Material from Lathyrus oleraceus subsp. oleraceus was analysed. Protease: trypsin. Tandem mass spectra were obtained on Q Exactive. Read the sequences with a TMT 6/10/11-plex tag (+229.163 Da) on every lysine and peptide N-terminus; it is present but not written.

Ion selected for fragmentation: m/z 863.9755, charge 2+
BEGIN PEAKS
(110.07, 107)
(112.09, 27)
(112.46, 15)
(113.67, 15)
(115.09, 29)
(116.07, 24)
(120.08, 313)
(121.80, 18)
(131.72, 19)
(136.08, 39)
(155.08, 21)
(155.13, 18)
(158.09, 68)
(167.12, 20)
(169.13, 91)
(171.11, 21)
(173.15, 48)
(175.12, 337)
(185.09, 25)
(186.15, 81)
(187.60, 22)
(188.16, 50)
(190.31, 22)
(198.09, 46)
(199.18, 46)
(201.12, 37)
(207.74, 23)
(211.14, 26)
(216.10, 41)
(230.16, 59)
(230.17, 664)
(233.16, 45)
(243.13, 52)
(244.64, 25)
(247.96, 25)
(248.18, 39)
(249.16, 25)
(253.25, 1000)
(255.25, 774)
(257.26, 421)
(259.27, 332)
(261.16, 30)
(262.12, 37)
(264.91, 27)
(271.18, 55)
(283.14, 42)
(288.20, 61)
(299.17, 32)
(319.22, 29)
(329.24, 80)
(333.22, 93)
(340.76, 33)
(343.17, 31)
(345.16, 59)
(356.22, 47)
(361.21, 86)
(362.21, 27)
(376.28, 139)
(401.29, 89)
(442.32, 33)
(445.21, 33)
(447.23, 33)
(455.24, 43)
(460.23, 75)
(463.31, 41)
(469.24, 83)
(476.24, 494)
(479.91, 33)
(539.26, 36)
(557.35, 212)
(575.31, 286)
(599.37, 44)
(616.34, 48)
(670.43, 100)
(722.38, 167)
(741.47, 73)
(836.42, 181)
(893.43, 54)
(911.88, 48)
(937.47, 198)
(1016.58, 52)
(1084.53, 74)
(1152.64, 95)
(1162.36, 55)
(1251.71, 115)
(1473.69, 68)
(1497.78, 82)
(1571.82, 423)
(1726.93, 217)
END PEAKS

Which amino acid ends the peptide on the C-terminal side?
It is arginine (R).

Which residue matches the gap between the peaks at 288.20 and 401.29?
The gap comes to 113.09. The residue that fits is leucine or isoleucine (L/I), residue mass 113.08.

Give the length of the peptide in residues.
It has 12 residues.

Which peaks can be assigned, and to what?
y_1 175.12 | y_2 288.20 | y_3 401.29 | y_9 1152.64 | y_10 1251.71 | b_1 361.21 | b_2 476.24 | b_3 575.31 | b_4 722.38 | b_5 836.42 | b_6 937.47 | b_7 1084.53 | y_1-NH3 158.09 | y_2-NH3 271.18 | a_1 333.22 | precursor 1726.93 | IEL internal 356.22 | TFI internal 362.21 | imm(R-NH3) 112.09 | imm(F) 120.08 | intact tag 230.17

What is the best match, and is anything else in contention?
MDVFNTFIELLR
Estimated probability: 0.99
Other contenders: none found